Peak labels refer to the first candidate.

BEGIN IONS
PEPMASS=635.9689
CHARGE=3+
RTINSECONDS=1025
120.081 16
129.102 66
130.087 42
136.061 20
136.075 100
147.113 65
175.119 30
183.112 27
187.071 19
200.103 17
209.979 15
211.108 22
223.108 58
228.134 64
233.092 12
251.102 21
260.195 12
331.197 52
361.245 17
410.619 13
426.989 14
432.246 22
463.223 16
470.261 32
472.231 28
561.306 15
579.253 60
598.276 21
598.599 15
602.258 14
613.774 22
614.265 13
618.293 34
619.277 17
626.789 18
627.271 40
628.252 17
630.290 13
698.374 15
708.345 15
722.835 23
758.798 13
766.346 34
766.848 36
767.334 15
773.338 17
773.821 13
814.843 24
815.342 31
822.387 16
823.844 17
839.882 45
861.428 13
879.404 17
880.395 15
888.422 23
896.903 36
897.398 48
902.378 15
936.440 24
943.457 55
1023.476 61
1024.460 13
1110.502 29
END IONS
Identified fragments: 120.081 (imm F), 129.102 (y1-H2O), 130.087 (y1-NH3), 136.075 (imm Y), 147.113 (y1), 211.108 (b2-NH3), 228.134 (b2), 260.195 (y2), 361.245 (y3), 598.276 (y15+++), 630.290 (p-NH3+++), 698.374 (y6), 722.835 (y12++), 766.346 (y13++), 766.848 (y13++ 13C), 773.338 (b13++), 814.843 (b14-H2O++), 815.342 (b14-NH3++), 823.844 (b14++), 839.882 (y14++), 880.395 (b15++), 896.903 (y15++), 897.398 (y15++ 13C)
Top candidate: LNFSHGTHEYHAETIK and a sodium ion in place of a proton (+21.982 Da), position not fixed by the fragments
Confidence: 90%
Protein match: Pyruvate kinase PKM (PKM, P14618) | Taxon: Homo sapiens

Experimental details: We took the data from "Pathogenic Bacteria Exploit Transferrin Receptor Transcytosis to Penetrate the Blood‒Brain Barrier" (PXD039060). The sample originates from Homo sapiens. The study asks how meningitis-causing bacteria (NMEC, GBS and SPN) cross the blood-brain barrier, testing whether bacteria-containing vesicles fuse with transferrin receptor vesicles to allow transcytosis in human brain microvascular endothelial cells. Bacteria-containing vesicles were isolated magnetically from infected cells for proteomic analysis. The protease here was trypsin. Data were collected with HCD fragmentation on Q Exactive HF.